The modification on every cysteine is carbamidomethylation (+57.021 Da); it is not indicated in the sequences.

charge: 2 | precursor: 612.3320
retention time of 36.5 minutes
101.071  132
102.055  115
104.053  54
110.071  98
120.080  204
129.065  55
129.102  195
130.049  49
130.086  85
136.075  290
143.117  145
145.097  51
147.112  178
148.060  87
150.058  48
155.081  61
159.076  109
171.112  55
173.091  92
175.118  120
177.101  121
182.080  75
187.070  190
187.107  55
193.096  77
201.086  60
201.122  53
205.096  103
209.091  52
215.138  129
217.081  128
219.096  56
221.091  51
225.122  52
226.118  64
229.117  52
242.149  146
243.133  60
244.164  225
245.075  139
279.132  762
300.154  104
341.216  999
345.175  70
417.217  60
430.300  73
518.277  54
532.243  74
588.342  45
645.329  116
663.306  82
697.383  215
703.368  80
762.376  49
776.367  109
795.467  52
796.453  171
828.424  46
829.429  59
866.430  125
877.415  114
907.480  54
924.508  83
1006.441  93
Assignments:
- immonium Q, 101.071
- immonium E, 102.055
- y1-H2O, 129.102
- y1-NH3, 130.086
- y1, 147.112
- a2, 159.076
- b2, 187.070
- y2, 244.164
- b3, 300.154
- y3, 341.216
- y7, 697.383
- y8, 796.453
- y9-NH3, 907.480
- y9, 924.508
Leading candidate: GELQVGDAIPPK
Posterior probability: 0.99
Other contenders: none close
Mods: none; Calculated mass: 1222.6558 Da; Precursor error: -5.1 ppm; Matched intensity: 37%; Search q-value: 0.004; Protein match: peptidylprolyl isomerase (LOC116307798, A0A6P8J857); Protein positions: 114-125; Measured neutral mass: 1222.649 Da

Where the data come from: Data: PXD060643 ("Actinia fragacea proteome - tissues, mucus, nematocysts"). Organism of origin: Actinia fragacea. Conditions of this sample: extract: SDT buffer protein extract, trypsin digest. Peptides were generated by digestion with trypsin. Measured on Q Exactive HF (HCD).